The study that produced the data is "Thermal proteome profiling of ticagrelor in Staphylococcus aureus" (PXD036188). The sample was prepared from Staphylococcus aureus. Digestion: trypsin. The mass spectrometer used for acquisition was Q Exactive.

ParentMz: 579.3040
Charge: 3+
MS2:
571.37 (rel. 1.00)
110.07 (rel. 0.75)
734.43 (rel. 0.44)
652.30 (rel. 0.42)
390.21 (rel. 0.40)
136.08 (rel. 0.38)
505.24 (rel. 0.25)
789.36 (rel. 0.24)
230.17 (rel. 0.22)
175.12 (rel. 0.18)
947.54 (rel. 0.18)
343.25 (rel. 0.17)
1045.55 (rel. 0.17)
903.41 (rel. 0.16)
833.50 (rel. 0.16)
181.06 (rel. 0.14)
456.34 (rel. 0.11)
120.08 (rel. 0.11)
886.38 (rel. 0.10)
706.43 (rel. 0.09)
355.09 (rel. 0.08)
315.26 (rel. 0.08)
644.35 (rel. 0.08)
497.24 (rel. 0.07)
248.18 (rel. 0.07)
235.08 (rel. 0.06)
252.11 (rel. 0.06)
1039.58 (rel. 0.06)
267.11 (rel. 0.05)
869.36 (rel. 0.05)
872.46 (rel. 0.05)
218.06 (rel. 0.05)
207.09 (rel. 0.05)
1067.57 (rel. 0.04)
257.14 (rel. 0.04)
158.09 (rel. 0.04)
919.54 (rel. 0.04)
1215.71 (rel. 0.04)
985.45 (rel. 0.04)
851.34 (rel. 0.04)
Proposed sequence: (+229.16)-ILDYVNHFDSQR
Match confidence: confident, 99%
Not ruled out: n/a
Molecular formula: C75[13C]4H119N20[15N]O23
Intensity explained: 84%
Neutral mass: 1734.890 Da
Order not fixed by the main ion series: S10-Q11
Fragment assignments: 571.37 b3; 110.07 Imm-H; 734.43 b4; 652.30 y5; 390.21 y3; 136.08 Imm-Y; 505.24 y4; 789.36 y6; 230.17 intact tag; 175.12 y1; 947.54 b6; 343.25 b1; 903.41 y7; 833.50 b5; 456.34 b2; 120.08 Imm-F; 886.38 y7-NH3; 706.43 a4; 315.26 a1; 252.11 internal NH; 1067.57 b7-NH3; 158.09 y1-NH3; 919.54 a6; 985.45 y8-NH3